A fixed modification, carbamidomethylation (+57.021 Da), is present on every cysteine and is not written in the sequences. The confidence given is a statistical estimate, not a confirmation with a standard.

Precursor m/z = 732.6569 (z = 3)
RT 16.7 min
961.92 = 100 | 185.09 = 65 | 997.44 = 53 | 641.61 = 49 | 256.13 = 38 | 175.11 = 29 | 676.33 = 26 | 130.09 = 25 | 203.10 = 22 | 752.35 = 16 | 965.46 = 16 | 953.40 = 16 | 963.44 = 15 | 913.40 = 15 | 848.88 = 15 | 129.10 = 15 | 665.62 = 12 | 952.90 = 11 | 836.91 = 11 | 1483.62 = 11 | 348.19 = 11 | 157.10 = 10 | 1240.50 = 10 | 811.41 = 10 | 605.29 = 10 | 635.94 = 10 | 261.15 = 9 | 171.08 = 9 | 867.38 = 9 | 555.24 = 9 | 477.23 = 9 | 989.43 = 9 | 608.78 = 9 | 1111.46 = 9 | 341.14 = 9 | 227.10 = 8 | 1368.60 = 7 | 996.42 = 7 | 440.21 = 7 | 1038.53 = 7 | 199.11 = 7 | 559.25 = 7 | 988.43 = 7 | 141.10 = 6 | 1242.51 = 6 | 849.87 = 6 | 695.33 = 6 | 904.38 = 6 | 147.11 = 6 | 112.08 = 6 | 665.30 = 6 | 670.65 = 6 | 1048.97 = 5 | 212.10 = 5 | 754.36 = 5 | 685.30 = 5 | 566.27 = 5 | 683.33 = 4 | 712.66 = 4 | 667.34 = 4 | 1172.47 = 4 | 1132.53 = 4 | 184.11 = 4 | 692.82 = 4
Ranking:
* TTAPENVDKEDEDFQESNK | 0.99
PTMs: none
Molecular formula: C90H138N24O40
Error: -0.6 ppm
Intensity explained: 73%
Protein: Ceruloplasmin (Cp, P13635)
Location: 595-613
Species: Rattus norvegicus
Measured neutral mass: 2194.949 Da
Fragment matches: y1-H2O+ = 129.10, y1-NH3+ = 130.09, y1+ = 147.11, a2+ = 175.11, b2-H2O+ = 185.09, int(PE-CO) = 199.11, b2+ = 203.10, int(PE) = 227.10, b3-H2O+ = 256.13, y2+ = 261.15, int(PEN) = 341.14, y3+ = 348.19, int(PENV) = 440.21, y4+ = 477.23, int(PENVD) = 555.24, y5+ = 605.29, y16+++ = 641.61, b12++ = 665.30, int(PENVDK) = 683.33, b7-H2O+ = 695.33, y6+ = 752.35, y14++ = 848.88, y7+ = 867.38, y15-H2O++ = 904.38, y15++ = 913.40, y16-H2O++ = 952.90, y16-NH3++ = 953.40, y16++ = 961.92, y17-H2O++ = 988.43, y8+ = 996.42, y17++ = 997.44, y9+ = 1111.46, y10+ = 1240.50, y11+ = 1368.60, y12+ = 1483.62

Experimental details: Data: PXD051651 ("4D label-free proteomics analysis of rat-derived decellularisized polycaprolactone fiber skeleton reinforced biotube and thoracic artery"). Source species: Rattus norvegicus. Sample conditions: material: decellularized polycaprolactone fiber reinforced biotube. Digestion was done with trypsin. For these measurements the instrument was Orbitrap Fusion and fragmentation was done by HCD.